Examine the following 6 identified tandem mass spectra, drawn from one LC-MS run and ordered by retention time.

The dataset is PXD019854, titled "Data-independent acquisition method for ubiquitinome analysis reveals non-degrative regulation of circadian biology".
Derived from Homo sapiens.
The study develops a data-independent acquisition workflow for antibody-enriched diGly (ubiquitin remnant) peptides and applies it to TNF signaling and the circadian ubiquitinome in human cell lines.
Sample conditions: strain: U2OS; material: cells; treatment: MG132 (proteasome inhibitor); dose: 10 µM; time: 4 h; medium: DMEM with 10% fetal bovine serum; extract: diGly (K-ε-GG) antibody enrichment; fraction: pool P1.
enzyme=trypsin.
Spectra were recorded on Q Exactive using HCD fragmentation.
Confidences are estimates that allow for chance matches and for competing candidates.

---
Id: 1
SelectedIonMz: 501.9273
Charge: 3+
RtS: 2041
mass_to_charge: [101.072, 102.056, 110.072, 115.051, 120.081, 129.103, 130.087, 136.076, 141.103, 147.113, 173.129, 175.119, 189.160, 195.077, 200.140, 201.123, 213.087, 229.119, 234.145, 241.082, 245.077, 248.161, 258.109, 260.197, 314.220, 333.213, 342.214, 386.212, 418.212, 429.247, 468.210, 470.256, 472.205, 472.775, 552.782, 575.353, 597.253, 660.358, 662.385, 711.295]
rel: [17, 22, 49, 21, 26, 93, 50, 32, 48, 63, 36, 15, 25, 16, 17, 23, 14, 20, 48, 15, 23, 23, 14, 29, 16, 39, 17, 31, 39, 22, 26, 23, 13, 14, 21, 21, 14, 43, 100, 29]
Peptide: QELDENISK[GG]VSK (prob. 99%)
Monoisotopic mass: 1502.7577 Da
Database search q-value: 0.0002
Neutral mass: 1502.760 Da
Ions assigned: 101.072 a1; 102.056 imm E; 129.103 y1-H2O; 130.087 y1-NH3; 147.113 y1; 234.145 y2; 241.082 b2-NH3; 258.109 b2; 333.213 y3; 429.247 internal SK[GG]V; 468.210 b4-H2O; 472.205 internal LDEN; 575.353 y4; 597.253 b5-H2O; 662.385 y5; 711.295 b6-H2O

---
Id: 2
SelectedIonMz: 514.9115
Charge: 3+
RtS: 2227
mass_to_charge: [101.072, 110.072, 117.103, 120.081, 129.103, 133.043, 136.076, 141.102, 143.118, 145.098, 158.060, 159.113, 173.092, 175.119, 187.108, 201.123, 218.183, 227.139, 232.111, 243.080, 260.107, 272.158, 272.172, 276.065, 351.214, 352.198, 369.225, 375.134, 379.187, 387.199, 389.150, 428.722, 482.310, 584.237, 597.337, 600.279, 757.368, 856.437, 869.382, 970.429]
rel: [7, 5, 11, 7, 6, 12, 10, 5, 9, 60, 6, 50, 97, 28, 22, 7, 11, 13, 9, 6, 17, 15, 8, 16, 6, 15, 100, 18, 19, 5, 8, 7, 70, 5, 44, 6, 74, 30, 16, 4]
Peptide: SVSGK[GG]TPGDFYDR (prob. 90%)
Monoisotopic mass: 1541.7110 Da
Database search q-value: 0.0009
Neutral mass: 1541.713 Da
Ions assigned: 120.081 imm F; 136.076 imm Y; 159.113 a2; 175.119 y1; 187.108 b2; 600.279 y4; 869.382 y7; 970.429 y8
Likely also present: TAVC[Carbamidomethyl]DIPPR, charge 2, m/z 514.76; its peaks: 173.092 b2; 272.172 y2; 369.225 y3; 482.310 y4; 597.337 y5; 757.368 y6; 856.437 y7

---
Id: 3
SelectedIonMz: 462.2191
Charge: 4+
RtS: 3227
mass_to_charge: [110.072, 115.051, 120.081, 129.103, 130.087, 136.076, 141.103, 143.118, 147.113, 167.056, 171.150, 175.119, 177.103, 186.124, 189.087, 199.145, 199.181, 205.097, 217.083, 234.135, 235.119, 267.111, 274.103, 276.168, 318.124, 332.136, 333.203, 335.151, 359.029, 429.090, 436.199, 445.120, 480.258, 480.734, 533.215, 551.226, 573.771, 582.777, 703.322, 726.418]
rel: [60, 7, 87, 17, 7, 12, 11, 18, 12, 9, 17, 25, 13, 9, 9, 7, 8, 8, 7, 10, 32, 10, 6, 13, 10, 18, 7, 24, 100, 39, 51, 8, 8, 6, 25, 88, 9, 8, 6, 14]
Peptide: HPDLK[GG]TDGFGIDTC[Carbamidomethyl]R (prob. 90%)
Monoisotopic mass: 1844.8475 Da
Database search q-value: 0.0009
Neutral mass: 1844.847 Da
Ions assigned: 110.072 imm H; 120.081 imm F; 175.119 y1; 177.103 internal GF-CO; 189.087 internal TD-CO; 205.097 internal GF; 217.083 internal TD; 235.119 b2; 267.111 y4-H2O(2+); 274.103 internal TDG; 318.124 y2-NH3; 332.136 b3-H2O; 335.151 y2; 436.199 y3; 480.734 b8-H2O(2+); 533.215 y4-H2O; 551.226 y4; 582.777 b10-H2O(2+); 703.322 y6-H2O

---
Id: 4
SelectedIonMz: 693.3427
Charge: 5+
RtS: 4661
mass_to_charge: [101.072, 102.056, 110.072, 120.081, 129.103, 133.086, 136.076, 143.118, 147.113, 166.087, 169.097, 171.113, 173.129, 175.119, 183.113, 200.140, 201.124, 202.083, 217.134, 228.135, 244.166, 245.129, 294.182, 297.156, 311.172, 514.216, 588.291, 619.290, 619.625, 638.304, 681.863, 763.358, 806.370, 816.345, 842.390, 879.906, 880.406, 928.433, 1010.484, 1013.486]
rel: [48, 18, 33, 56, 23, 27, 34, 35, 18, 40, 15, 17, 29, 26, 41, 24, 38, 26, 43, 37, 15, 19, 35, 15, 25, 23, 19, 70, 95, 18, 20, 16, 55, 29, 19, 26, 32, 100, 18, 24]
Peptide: VTQPTGEEPALSNLGLPFSSFDHSK[GG]AHYYR (prob. 90%)
Monoisotopic mass: 3461.6640 Da
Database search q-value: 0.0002
Neutral mass: 3461.677 Da
Ions assigned: 101.072 imm Q; 102.056 imm E; 110.072 imm H; 120.081 imm F; 136.076 imm Y; 143.118 internal LG-CO; 169.097 internal PA; 171.113 internal LG; 173.129 a2; 175.119 y1; 183.113 b2-H2O; 200.140 internal NL-CO; 201.124 b2; 202.083 internal SN; 217.134 internal PF-CO; 228.135 internal NL; 245.129 internal PF; 311.172 b3-H2O; 514.216 internal PTGEE; 588.291 y8(2+); 619.290 y14(3+); 619.625 y14(3+) M+1; 638.304 y4; 806.370 y12(2+); 842.390 b8; 879.906 y13(2+); 880.406 y13(2+) M+1; 928.433 y14(2+); 1010.484 b10; 1013.486 y16(2+)

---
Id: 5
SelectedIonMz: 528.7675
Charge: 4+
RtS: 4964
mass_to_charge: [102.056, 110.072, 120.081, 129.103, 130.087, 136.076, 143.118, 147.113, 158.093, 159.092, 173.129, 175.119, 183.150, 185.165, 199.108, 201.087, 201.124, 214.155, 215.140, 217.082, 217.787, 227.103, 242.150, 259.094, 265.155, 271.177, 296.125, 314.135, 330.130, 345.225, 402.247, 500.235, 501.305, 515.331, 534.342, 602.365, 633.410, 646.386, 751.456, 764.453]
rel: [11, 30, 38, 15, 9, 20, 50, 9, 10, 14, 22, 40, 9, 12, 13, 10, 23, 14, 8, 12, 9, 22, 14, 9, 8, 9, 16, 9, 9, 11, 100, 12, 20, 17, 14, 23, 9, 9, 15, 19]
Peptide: DEWHK[GG]VFDLPESLGGIR (prob. 90%)
Monoisotopic mass: 2111.0436 Da
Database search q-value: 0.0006
Neutral mass: 2111.041 Da
Ions assigned: 102.056 imm E; 110.072 imm H; 120.081 imm F; 158.093 y1-NH3; 159.092 imm W; 173.129 internal SL-CO; 175.119 y1; 199.108 internal PE-CO; 201.124 internal SL; 217.082 a2; 227.103 internal PE; 271.177 y2-NH3; 296.125 internal PES-H2O; 314.135 internal PES; 345.225 y3; 402.247 y4; 515.331 y5; 602.365 y6

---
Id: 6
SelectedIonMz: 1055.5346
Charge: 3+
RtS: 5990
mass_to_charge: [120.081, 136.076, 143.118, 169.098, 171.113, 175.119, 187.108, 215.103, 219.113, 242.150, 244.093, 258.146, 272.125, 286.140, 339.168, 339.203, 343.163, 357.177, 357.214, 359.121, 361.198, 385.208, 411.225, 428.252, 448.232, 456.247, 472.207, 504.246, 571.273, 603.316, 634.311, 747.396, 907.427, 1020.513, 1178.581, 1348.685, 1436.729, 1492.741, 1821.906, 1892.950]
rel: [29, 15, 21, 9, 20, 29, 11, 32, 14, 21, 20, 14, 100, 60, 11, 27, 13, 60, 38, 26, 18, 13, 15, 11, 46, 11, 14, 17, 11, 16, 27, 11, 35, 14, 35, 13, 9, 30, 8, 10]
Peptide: VDGLAFVNEDIVASK[GG]GSGLGTIC[Carbamidomethyl]LWSWR (prob. 99%)
Monoisotopic mass: 3163.5761 Da
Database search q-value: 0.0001
Neutral mass: 3163.582 Da
Ions assigned: 120.081 imm F; 143.118 internal GL-CO; 171.113 internal GL; 175.119 y1; 187.108 a2; 215.103 b2; 219.113 internal AF; 242.150 internal GLA; 244.093 internal NE; 258.146 internal VAS; 272.125 b3; 286.140 internal DGL; 343.163 internal VNE; 357.177 internal DGLA; 357.214 a4; 359.121 internal NED; 361.198 y2; 385.208 b4; 428.252 a5; 448.232 y3; 456.247 b5; 472.207 internal NEDI; 603.316 b6; 634.311 y4; 747.396 y5; 907.427 y6; 1020.513 y7; 1178.581 y9; 1348.685 y11; 1492.741 y13; 1821.906 y15; 1892.950 y16